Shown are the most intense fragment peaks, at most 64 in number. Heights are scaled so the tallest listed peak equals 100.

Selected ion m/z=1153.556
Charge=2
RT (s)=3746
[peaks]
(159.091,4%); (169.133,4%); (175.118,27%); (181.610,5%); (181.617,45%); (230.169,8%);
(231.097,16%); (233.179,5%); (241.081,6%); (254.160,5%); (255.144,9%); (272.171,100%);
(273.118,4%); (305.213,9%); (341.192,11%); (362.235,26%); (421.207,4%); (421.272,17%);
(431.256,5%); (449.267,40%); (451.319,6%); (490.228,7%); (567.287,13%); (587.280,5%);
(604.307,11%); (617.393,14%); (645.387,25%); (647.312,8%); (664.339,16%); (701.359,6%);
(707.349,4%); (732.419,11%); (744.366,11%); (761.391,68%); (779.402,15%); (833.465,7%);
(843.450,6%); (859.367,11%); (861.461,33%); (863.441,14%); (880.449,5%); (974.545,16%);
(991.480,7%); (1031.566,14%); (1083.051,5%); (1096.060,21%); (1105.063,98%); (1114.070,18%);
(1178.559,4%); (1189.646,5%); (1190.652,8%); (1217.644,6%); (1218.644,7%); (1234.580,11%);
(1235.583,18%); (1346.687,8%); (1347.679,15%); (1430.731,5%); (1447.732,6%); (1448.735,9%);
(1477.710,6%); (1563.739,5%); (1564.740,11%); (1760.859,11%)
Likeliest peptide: (tmtpro)-GSPVSEIGWETPPPES(ph)PR, 0.99
Calculated mass: 2305.0952 Da; Precursor neutral mass: 2305.097 Da
Annotated peaks:
272.171 → y2
761.391 → y7-H3PO4
449.267 → b2
861.461 → b6
175.118 → y1
362.235 → b1
645.387 → b4
421.272 → a2
231.097 → internal ET
664.339 → y6-H3PO4
974.545 → b7
617.393 → a4
1031.566 → b8
567.287 → y5-H3PO4
341.192 → y3-H3PO4
732.419 → b5
859.367 → y7
1234.580 → y11-H3PO4
255.144 → y2-NH3
1448.735 → b11 13C
305.213 → whole tag
1346.687 → b10
991.480 → y9-H3PO4
1218.644 → b9 13C
833.465 → a6
1447.732 → b11
843.450 → b6-H2O
1217.644 → b9
1189.646 → a9
1563.739 → y14-H3PO4
254.160 → y2-H2O
431.256 → b2-H2O
159.091 → Imm-W
421.207 → internal PPPE

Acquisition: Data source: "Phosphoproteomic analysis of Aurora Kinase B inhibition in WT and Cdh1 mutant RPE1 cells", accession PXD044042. The sample was obtained from Homo sapiens. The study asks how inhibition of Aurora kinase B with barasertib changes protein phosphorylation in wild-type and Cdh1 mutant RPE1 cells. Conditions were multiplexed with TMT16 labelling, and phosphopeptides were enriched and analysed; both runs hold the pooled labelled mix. Experimental condition: strain: RPE1; material: cells; tmt mix: wild type and Cdh1 mutant, barasertib and untreated. The enzyme used for digestion was trypsin. Which instrument and fragmentation? Orbitrap Eclipse and HCD.